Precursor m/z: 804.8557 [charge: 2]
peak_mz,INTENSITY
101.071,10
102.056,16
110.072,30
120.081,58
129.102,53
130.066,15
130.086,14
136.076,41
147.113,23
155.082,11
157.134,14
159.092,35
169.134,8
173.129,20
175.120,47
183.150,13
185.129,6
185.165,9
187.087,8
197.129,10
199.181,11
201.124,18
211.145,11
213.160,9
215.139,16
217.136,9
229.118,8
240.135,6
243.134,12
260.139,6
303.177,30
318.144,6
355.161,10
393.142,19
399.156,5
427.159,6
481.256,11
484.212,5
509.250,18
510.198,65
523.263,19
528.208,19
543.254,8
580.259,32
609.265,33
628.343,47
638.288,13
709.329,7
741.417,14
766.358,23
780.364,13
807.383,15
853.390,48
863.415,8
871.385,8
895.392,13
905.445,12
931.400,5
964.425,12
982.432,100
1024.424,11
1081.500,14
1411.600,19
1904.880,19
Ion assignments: 147.113 y1, 580.259 y4, 766.358 y6, 853.390 y7, 982.432 y8, 1081.500 y9, 427.159 b3, 528.208 b4, 129.102 y1-H2O, 130.086 y1-NH3, 964.425 y8-H2O, 510.198 b4-H2O, 609.265 b5-H2O, 101.071 Imm-Q, 102.056 Imm-E, 159.092 Imm-W
Ranked matches:
#1 [Gln->pyro-Glu]-QEWTVESSVC[Carbamidomethyl]C[Carbamidomethyl]IK [near certain]
Modifications: cyclisation to pyroglutamate on the N-terminus, carbamidomethylation on C10 and carbamidomethylation on C11 | Calculated mass: 1607.6960 Da | Precursor mass error: +0.5 ppm | Cleavages seen: 7 of 12 | Source protein: Intraflagellar transport protein 122 homolog (Tb10.70.1660, Q38B65) | Location: 408-420 | Neutral mass: 1607.697 Da

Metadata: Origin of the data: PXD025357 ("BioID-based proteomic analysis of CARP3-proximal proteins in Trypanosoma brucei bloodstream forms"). Source organism: Trypanosoma brucei. Sample details: material: cells; time: bloodstream form. Proteins were cut into peptides with trypsin. Spectra from Q Exactive. Multiply charged fragments may be listed at their singly charged m/z, since the data were charge-deconvoluted.